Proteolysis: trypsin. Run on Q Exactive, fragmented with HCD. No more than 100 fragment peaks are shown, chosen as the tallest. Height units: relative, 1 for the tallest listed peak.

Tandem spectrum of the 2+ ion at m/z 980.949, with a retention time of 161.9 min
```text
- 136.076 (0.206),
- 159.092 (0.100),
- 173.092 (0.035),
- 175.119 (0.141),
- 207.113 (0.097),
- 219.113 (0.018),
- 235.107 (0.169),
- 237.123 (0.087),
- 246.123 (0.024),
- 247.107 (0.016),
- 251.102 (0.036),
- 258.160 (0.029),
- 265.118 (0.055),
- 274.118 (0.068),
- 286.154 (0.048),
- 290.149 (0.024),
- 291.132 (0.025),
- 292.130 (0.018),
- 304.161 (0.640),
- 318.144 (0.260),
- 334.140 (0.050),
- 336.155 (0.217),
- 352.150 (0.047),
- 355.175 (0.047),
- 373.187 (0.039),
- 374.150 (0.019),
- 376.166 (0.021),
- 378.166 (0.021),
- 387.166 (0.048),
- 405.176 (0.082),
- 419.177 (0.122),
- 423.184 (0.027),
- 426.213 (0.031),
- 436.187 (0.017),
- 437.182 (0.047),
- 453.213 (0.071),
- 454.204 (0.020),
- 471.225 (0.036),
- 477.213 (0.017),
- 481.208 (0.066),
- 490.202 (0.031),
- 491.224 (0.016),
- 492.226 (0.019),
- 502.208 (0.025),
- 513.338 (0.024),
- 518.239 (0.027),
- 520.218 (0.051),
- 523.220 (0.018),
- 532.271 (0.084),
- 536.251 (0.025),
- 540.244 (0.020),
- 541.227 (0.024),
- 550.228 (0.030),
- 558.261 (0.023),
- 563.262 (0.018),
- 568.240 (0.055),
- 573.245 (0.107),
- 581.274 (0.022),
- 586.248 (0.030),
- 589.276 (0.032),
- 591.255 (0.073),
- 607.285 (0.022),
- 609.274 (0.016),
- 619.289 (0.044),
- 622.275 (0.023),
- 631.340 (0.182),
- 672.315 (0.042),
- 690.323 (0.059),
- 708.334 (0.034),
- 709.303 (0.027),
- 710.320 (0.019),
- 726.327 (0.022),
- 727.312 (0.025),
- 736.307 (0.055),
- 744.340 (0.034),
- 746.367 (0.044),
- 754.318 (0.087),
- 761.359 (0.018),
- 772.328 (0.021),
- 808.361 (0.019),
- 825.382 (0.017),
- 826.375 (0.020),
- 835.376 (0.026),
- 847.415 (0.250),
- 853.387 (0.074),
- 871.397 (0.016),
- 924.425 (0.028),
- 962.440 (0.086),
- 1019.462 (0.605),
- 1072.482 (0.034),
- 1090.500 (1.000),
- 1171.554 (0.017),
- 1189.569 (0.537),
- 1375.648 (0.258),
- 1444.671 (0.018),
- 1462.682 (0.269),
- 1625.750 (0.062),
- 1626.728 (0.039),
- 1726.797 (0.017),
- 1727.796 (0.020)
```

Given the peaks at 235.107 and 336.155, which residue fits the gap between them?
The gap amounts to 101.048; the matching residue is threonine (T) at residue mass 101.048.

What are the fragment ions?
y1 +R 175.119; y2 +E 304.161; y4 +LD 532.271; y5 +V 631.340; y6 +D 746.367; y7 +T 847.415; y8 +D 962.440; y9 +G 1019.462; y10 +A 1090.500; y11 +V 1189.569; y12 +W 1375.648; y13 +S 1462.682; y14 +Y 1625.750; y15 +T 1726.797; b2 +YA 235.107; b3 +T 336.155; b5 +YS 586.248; b6 +W 772.328; b7 +V 871.397; y2-H2O 286.154; y10-H2O 1072.482; y11-H2O 1171.554; y13-H2O 1444.671; b3-H2O 318.144; b4-H2O 481.208; b5-H2O 568.240; b6-H2O 754.318; b7-H2O 853.387; b8-H2O 924.425; a2 207.113; internal AT 173.092; internal TY-CO 237.123; internal SW-CO 246.123; internal TY-H2O 247.107; internal YS 251.102; internal TY 265.118; internal SW 274.118; internal TYS-H2O 334.140; internal TYS 352.150; internal SWV-H2O 355.175; internal SWV 373.187; internal ATYS 423.184; internal YSW 437.182; internal YSWV 536.251; immonium Y 136.076; immonium W 159.092; y15 isotope 1727.796

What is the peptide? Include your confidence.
{"YATYSWVAGDTDVLDER": "99%"}

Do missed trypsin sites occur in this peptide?
Count: 0.